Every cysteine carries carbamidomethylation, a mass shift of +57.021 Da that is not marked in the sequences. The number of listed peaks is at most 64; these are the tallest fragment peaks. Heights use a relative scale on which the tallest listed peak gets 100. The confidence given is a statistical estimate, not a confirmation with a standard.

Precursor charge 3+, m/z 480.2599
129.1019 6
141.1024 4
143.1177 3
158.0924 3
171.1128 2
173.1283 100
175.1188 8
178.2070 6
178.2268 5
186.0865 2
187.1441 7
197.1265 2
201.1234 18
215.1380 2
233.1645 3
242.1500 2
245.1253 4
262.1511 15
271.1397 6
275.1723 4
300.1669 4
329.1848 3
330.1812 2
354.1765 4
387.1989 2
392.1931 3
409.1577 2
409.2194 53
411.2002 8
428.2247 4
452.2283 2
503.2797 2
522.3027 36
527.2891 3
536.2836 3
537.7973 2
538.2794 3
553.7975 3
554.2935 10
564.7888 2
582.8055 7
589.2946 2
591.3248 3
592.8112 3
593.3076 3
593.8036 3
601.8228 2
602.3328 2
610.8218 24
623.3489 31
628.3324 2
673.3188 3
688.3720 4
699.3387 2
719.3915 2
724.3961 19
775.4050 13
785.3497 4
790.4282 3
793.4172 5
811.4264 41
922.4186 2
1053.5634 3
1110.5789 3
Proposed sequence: SLQGK[GG]STTLFSR
Estimated probability: 0.99
Modified residues: a diglycine remnant of ubiquitin on K5; Formula: C61H103N19O21; Theoretical neutral mass: 1437.7576 Da; Mass error: +0.2 ppm; Intensity explained: 74%; Cleavages seen: 10 of 11; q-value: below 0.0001; Precursor neutral mass: 1437.758 Da
Fragment annotation:
158.0924: y1-NH3
173.1283: a2
175.1188: y1
186.0865: QG internal
187.1441: TL-CO internal
197.1265: TL-H2O internal
201.1234: b2
215.1380: TL internal
242.1500: LQ internal
245.1253: y2-NH3
262.1511: y2
300.1669: GK[GG] internal
329.1848: b3
387.1989: GK[GG]S internal
392.1931: y3-NH3
409.2194: y3
428.2247: QGK[GG] internal
522.3027: y4
527.2891: y8++
610.8218: y10-H2O++
623.3489: y5
628.3324: b5
724.3961: y6
793.4172: y7-H2O
811.4264: y7
1053.5634: y8
1110.5789: y9

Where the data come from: Organism: Homo sapiens. Recorded for this sample: strain: HEK293T; material: cells; genotype: mysterin ATPase mutant (K2426A/K2775A) overexpression; extract: K-ε-GG ubiquitin remnant peptide enrichment. Enzyme: trypsin. MS2 spectra: HCD, acquired on Orbitrap Fusion Lumos.